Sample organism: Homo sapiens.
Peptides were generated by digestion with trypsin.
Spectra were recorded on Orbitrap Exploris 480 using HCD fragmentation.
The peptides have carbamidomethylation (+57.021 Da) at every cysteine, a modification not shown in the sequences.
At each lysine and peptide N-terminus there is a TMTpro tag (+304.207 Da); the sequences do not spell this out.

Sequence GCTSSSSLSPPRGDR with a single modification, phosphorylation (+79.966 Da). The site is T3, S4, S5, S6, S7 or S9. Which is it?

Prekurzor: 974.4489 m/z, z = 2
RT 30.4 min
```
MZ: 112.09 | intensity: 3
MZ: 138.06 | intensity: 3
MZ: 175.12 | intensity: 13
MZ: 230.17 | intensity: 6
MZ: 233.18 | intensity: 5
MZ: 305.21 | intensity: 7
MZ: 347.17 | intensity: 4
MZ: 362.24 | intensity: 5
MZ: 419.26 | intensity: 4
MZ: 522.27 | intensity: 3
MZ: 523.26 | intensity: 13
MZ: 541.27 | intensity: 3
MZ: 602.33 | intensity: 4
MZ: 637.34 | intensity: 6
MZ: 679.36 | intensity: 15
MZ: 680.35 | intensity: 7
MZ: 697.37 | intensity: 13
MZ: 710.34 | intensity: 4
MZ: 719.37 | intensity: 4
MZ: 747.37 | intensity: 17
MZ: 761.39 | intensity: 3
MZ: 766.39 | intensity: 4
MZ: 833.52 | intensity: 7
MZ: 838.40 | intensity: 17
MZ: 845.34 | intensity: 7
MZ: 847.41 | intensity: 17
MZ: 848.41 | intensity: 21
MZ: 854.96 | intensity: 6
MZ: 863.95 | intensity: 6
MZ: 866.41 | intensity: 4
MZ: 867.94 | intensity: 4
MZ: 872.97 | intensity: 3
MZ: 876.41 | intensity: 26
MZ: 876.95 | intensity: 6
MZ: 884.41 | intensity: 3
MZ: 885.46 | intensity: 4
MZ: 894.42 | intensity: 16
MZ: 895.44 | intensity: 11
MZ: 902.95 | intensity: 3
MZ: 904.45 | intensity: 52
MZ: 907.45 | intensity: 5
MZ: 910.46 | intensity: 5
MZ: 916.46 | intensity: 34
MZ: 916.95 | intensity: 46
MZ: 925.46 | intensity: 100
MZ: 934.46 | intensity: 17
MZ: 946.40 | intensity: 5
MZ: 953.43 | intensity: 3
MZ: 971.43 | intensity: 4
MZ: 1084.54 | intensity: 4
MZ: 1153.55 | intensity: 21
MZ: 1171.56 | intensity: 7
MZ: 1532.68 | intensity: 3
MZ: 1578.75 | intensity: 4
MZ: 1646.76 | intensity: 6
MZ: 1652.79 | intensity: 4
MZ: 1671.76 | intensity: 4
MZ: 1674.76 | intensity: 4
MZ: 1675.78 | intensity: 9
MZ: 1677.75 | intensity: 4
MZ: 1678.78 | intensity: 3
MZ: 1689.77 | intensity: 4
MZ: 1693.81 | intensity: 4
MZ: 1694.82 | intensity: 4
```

S9 fits b_7 at 971.43 and b_8 at 1084.54; the alternative, S7, fails to. The assignment to S9 agrees with b_6 at 884.41, b_7 at 971.43 and b_8 at 1084.54, while the assignment to S6 does not. When tested against b_6 at 884.41, b_7 at 971.43 and b_8 at 1084.54, the placement at S9 holds and the placement at S5 does not. Modified at S9: GCTSSSSLS(ph)PPRGDR.

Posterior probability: 99%
What each peak is:
- y_1 +R, 175.12
- y_3 +GD, 347.17
- y_6 +PPR, 697.37
- b_1 +G, 362.24
- b_2 +C, 522.27
- b_4 +TS, 710.34
- b_6 +SS, 884.41
- b_7 +S, 971.43
- b_8 +L, 1084.54
- y_6-H2O, 679.36
- y_6-NH3, 680.35
- y_7-H3PO4, 766.39
- b_6-H2O, 866.41
- b_7-H2O, 953.43
- b_9-H3PO4, 1153.55
- b_14-H3PO4, 1675.78
- b_14-H3PO4²⁺, 838.40
- p-H3PO4²⁺, 925.46
- int(PPRGD), 523.26
- immonium R-NH3, 112.09
- tag ion, 305.21